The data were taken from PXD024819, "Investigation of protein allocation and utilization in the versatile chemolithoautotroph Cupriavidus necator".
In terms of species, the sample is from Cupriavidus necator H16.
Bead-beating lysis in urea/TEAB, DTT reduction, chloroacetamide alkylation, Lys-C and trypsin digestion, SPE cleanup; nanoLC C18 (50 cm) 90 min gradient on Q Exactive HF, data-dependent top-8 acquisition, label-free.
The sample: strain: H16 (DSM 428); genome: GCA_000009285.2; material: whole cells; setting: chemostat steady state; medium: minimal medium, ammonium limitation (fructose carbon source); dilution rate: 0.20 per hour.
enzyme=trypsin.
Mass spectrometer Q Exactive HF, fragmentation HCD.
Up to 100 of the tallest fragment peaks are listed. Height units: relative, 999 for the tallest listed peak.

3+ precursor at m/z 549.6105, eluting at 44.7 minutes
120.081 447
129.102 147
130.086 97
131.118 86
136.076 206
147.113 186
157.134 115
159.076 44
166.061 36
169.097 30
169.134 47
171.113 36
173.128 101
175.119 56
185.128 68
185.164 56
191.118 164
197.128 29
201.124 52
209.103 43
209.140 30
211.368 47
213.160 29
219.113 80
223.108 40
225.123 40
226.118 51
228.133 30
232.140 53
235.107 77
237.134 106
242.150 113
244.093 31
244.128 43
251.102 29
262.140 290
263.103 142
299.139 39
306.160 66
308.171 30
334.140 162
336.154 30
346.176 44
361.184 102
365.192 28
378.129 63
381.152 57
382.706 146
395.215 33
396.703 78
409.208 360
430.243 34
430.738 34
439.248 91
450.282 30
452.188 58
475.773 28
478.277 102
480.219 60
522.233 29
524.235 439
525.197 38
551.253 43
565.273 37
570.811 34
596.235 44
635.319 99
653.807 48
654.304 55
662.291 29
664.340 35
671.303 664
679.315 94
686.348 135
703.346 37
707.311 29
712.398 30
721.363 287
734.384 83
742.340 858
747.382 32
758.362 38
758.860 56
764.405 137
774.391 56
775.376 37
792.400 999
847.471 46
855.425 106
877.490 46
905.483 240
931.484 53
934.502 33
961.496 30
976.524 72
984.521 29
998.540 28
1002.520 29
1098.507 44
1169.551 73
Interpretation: LQVHAGDALAFDFDK - very strong
Modified residues: none; Precursor error: -0.2 ppm; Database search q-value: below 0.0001; Protein match: Ribosomal RNA small subunit methyltransferase A (rsmA, Q0KEA7); Taxon: Cupriavidus necator; Precursor neutral mass: 1645.810 Da
Assigned peaks: imm(F) 120.08 | y1-H2O 129.10 | y1-NH3 130.09 | y1 147.11 | internal-AL-CO 157.13 | internal-AL 185.13 | internal-AF-CO 191.12 | internal-HA 209.10 | internal-VH-CO 209.14 | internal-AF 219.11 | b2-NH3 225.12 | internal-QV 228.13 | internal-FD-CO 235.11 | internal-VH 237.13 | b2 242.15 | internal-AGD 244.09 | y2-H2O 244.13 | y2 262.14 | internal-FD 263.10 | internal-VHA 308.17 | internal-AFD 334.14 | y5^2 336.15 | b7^2 361.18 | internal-QVH 365.19 | internal-DFD 378.13 | internal-HAGD 381.15 | b8^2 396.70 | y3 409.21 | a4 450.28 | b4 478.28 | y4 524.24 | internal-FDFD 525.20 | y12^2 653.81 | y12^2 iso1 654.30 | y5 671.30 | y13^2 703.35 | b7 721.36 | y6 742.34 | y14-H2O^2 758.36 | y14-NH3^2 758.86 | a8 764.41 | b8-H2O 774.39 | b8-NH3 775.38 | b8 792.40 | y7 855.43 | a9 877.49 | b9 905.48 | b10 976.52 | y10 1098.51 | y11 1169.55